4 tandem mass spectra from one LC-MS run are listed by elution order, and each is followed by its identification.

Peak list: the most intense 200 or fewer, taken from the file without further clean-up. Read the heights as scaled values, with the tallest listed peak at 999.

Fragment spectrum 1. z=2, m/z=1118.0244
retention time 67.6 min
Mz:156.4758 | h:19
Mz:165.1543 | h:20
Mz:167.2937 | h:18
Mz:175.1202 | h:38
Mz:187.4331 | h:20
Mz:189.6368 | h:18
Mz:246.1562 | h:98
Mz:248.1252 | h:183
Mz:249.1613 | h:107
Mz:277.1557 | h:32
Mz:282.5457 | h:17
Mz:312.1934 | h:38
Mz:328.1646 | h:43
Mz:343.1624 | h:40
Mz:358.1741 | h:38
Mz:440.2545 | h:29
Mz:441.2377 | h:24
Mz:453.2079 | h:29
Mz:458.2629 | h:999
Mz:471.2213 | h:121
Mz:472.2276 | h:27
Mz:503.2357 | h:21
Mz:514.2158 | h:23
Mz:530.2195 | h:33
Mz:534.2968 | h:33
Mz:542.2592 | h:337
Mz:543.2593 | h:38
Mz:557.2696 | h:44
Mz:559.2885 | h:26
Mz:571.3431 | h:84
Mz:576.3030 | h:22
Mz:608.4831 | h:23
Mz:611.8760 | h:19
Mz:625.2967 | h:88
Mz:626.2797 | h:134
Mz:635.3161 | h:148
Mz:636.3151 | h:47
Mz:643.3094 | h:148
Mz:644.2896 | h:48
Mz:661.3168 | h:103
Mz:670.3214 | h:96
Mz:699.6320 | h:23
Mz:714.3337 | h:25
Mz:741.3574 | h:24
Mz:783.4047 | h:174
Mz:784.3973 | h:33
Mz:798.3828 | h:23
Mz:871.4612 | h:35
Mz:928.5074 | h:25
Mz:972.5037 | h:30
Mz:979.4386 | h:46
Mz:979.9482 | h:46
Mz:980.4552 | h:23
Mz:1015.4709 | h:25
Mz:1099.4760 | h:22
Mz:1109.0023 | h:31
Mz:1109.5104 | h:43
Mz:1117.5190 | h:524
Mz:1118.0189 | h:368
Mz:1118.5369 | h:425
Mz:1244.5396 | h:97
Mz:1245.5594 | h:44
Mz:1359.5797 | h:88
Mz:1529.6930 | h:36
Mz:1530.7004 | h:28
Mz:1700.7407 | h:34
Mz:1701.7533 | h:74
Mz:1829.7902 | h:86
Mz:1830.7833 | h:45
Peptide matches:
1. YIKENGGIDTEESYPYEAR selected as M+1 (secure, 99%)
Molecular formula: C98H144N24O36
What each peak is:
m/z 1117.5190: prec++
m/z 1118.0189: prec++ M+1
m/z 635.3161: y5+
m/z 249.1613: a2+
m/z 246.1562: y2+
m/z 1244.5396: y10+
m/z 1359.5797: y11+
m/z 1829.7902: y16+
m/z 1701.7533: y15+ M+1
m/z 636.3151: y5+ M+1
m/z 979.4386: y17++
m/z 979.9482: y17++ M+1
m/z 1830.7833: y16+ M+1
m/z 1109.5104: prec-NH3++ M+1
m/z 343.1624: int GGID
m/z 358.1741: y3-NH3+
m/z 175.1202: y1+
m/z 1529.6930: y13+
m/z 1700.7407: y15+
m/z 534.2968: b4+
m/z 277.1557: b2+
m/z 1109.0023: prec-NH3++
m/z 1530.7004: y13+ M+1
m/z 798.3828: y6+
m/z 980.4552: y17++ M+2

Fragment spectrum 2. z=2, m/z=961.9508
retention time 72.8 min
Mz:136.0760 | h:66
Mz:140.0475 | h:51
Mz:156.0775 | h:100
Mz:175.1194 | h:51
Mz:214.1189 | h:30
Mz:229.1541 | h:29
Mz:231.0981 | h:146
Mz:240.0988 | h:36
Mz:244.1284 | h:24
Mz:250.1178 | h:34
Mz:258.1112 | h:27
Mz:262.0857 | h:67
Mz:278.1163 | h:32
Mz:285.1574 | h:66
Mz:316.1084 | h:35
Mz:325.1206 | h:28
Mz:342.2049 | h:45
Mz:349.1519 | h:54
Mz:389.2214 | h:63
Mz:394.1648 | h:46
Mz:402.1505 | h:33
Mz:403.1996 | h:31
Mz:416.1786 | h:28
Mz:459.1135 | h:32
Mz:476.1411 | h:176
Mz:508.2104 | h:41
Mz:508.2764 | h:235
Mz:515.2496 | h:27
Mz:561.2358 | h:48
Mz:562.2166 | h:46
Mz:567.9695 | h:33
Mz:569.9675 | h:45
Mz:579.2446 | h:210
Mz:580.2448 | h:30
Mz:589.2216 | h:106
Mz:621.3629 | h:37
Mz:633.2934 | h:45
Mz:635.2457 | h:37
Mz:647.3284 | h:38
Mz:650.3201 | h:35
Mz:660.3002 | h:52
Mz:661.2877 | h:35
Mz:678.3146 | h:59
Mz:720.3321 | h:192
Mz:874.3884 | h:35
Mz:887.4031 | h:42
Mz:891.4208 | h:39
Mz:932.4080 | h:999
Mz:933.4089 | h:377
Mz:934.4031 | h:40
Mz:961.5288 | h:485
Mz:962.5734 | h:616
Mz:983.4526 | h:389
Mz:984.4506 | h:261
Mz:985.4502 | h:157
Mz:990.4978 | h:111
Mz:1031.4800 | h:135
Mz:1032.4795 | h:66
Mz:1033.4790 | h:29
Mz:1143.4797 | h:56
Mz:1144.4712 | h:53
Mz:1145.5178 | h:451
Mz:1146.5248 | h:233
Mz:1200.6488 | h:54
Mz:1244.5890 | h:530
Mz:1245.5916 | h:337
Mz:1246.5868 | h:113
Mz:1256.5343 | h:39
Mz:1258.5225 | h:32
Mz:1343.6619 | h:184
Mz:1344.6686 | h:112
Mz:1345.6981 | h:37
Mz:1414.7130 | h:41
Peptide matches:
1. TEYNAVVNVPDTNSNER selected as M+1 (probable, 90%)
Molecular formula: C79H124N24O32
What each peak is:
m/z 932.4080: y8+
m/z 1244.5890: y11+
m/z 1145.5178: y10+
m/z 933.4089: y8+ M+1
m/z 1245.5916: y11+ M+1
m/z 1146.5248: y10+ M+1
m/z 579.2446: b5+
m/z 720.3321: y6+
m/z 1343.6619: y12+
m/z 231.0981: b2+
m/z 1031.4800: y9+
m/z 1246.5868: y11+ M+2
m/z 1344.6686: y12+ M+1
m/z 990.4978: b9+
m/z 1032.4795: y9+ M+1
m/z 136.0760: Imm-Y
m/z 285.1574: int NAV
m/z 678.3146: b6+
m/z 349.1519: int YNA
m/z 660.3002: b6-H2O+
m/z 175.1194: y1+
m/z 561.2358: b5-H2O+
m/z 562.2166: b5-NH3+
m/z 394.1648: b3+
m/z 1414.7130: y13+
m/z 508.2104: b4+
m/z 891.4208: b8+
m/z 661.2877: b6-NH3+
m/z 650.3201: a6+
m/z 874.3884: b8-NH3+
m/z 250.1178: int YN-CO
m/z 278.1163: int YN
m/z 214.1189: int VN
m/z 580.2448: b5+ M+1
m/z 1033.4790: y9+ M+2

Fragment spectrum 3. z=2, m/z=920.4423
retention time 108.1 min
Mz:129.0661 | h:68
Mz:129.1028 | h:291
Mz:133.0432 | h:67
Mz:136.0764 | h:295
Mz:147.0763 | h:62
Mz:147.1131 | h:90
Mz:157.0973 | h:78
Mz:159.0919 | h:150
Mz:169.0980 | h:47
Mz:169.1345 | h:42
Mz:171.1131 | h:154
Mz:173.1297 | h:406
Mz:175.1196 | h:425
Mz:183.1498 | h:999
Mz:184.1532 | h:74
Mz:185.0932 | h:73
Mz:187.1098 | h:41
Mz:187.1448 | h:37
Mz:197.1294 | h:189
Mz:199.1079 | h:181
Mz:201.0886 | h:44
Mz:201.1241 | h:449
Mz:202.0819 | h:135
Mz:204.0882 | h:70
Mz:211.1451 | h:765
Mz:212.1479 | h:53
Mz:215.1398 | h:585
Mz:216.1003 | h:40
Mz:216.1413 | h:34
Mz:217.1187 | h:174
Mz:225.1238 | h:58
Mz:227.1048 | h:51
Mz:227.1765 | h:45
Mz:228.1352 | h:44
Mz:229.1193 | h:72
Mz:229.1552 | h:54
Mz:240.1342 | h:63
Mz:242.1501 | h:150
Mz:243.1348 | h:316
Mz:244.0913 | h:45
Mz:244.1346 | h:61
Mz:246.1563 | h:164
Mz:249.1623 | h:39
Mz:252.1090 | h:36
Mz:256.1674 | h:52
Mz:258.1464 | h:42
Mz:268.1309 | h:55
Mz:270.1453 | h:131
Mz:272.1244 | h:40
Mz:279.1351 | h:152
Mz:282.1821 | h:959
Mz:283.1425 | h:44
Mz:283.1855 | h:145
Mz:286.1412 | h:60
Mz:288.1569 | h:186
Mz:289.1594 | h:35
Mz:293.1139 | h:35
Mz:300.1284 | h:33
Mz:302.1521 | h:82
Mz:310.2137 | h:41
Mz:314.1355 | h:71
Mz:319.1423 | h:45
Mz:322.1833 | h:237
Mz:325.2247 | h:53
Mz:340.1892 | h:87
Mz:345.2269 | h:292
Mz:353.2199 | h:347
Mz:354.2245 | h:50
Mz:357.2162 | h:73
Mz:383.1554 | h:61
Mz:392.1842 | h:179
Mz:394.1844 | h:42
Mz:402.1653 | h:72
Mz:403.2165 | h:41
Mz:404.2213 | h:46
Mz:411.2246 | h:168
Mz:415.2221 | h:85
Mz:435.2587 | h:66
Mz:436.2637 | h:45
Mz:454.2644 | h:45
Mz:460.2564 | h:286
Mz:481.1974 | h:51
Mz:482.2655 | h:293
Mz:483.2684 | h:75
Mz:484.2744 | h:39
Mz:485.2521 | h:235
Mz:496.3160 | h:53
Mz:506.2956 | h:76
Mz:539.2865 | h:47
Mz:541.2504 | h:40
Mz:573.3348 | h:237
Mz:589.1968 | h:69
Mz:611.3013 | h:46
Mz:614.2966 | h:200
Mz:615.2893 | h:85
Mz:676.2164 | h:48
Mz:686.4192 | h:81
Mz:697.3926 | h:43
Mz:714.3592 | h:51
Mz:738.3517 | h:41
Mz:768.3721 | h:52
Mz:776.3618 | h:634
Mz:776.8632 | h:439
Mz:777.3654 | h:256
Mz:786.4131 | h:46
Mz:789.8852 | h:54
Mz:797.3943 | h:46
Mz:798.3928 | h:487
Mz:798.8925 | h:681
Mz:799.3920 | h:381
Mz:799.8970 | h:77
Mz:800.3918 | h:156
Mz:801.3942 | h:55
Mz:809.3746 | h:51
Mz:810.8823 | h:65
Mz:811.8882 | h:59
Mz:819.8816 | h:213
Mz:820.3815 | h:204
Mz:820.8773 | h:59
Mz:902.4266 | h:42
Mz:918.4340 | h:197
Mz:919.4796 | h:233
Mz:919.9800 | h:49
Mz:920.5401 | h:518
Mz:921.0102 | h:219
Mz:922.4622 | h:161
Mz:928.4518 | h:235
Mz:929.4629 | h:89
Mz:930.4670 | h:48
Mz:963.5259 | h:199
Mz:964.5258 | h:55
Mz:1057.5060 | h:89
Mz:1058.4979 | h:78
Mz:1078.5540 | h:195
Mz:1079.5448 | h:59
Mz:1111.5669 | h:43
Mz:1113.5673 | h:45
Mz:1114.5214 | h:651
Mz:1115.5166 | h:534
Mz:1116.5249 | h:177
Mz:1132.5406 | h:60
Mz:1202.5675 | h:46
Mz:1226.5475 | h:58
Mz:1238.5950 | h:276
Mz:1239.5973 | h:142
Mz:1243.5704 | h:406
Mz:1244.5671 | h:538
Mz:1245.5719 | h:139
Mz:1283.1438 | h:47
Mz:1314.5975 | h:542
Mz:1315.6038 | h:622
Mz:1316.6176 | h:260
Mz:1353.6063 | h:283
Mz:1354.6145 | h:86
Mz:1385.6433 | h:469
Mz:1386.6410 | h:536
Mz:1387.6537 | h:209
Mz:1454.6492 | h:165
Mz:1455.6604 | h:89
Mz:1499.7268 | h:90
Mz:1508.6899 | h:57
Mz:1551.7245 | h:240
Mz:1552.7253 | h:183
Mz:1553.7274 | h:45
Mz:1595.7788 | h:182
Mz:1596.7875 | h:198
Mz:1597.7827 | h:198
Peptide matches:
1. SLSPTDC[Carbamidomethyl]DYNLLDVAR selected as M+1 (secure, 99%)
Molecular formula: C77H123N21O29S
What each peak is:
m/z 776.3618: y13++
m/z 201.1241: b2+
m/z 776.8632: y13++ M+1
m/z 175.1196: y1+
m/z 173.1297: a2+
m/z 136.0764: Imm-Y
m/z 482.2655: y8++
m/z 345.2269: y3+
m/z 460.2564: y4+
m/z 1353.6063: y11+
m/z 1238.5950: y10+
m/z 777.3654: y13++ M+2
m/z 1551.7245: y13+
m/z 573.3348: y5+
m/z 819.8816: y14++
m/z 820.3815: y14++ M+1
m/z 963.5259: y8+
m/z 1078.5540: y9+
m/z 288.1569: b3+
m/z 1552.7253: y13+ M+1
m/z 1454.6492: y12+
m/z 246.1563: y2+
m/z 1239.5973: y10+ M+1
m/z 270.1453: b3-H2O+
m/z 1455.6604: y12+ M+1
m/z 1354.6145: y11+ M+1
m/z 686.4192: y6+
m/z 314.1355: int PTD
m/z 589.1968: int PTDC[Carbamidomethyl]D
m/z 133.0432: Imm-C(cam)
m/z 810.8823: y14-H2O++
m/z 286.1412: int SPT
m/z 820.8773: y14++ M+2
m/z 964.5258: y8+ M+1
m/z 268.1309: int SPT-H2O
m/z 1553.7274: y13+ M+2
m/z 289.1594: b3+ M+1

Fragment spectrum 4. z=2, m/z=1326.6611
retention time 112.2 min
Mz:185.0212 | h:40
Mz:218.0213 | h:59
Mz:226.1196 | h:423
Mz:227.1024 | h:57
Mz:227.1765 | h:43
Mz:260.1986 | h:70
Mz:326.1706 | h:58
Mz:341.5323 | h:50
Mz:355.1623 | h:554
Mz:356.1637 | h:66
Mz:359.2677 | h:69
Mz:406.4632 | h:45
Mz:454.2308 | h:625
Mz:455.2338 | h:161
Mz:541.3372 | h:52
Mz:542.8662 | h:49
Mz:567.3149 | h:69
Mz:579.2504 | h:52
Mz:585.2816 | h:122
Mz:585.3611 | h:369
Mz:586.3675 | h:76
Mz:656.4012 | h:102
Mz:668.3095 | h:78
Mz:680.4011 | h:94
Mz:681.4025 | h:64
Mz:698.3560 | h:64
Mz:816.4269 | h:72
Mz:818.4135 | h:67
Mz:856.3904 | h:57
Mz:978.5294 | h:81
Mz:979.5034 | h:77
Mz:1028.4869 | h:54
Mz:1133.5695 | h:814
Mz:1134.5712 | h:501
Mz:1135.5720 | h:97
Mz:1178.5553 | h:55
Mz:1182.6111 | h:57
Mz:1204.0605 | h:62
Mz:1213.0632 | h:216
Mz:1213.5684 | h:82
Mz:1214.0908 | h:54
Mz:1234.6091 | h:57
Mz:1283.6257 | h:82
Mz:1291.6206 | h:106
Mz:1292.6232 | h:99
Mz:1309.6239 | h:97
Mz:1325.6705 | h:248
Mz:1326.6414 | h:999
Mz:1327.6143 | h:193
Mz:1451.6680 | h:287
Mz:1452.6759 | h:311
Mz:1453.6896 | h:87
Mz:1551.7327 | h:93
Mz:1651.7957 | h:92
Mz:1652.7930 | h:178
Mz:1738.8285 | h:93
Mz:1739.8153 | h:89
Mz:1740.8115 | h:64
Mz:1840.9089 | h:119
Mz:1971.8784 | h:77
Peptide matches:
1. ILPQEVMTSTVC[Carbamidomethyl]GTPGYC[Carbamidomethyl]APEVLK selected as M+2 (probable, 95%)
Molecular formula: C115H188N28O37S3
What each peak is:
m/z 1133.5695: y10+
m/z 454.2308: int PQEV
m/z 355.1623: int PQE
m/z 1134.5712: y10+ M+1
m/z 585.3611: y5+
m/z 1452.6759: y13+ M+1
m/z 1451.6680: y13+
m/z 1652.7930: y15+ M+1
m/z 455.2338: int PQEV M+1
m/z 1291.6206: y12+
m/z 656.4012: y6+
m/z 1292.6232: y12+ M+1
m/z 1135.5720: y10+ M+2
m/z 680.4011: b6+
m/z 1738.8285: y16+
m/z 1651.7957: y15+
m/z 1453.6896: y13+ M+2
m/z 979.5034: y8+
m/z 586.3675: y5+ M+1
m/z 816.4269: y7+
m/z 260.1986: y2+
m/z 359.2677: y3+
m/z 356.1637: int PQE M+1
m/z 681.4025: b6+ M+1
m/z 1204.0605: y22-NH3++
m/z 326.1706: int PEV
m/z 1182.6111: b11-NH3+
m/z 1234.6091: y11+
m/z 227.1765: b2+

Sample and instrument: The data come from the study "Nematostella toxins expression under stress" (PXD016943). Derived from Nematostella vectensis. Experimental condition: material: whole polyps (3 females pooled); strain: North Carolina population; treatment: control (20 °C, normal conditions). Digested with trypsin. Precursors were fragmented using HCD; instrument: Q Exactive.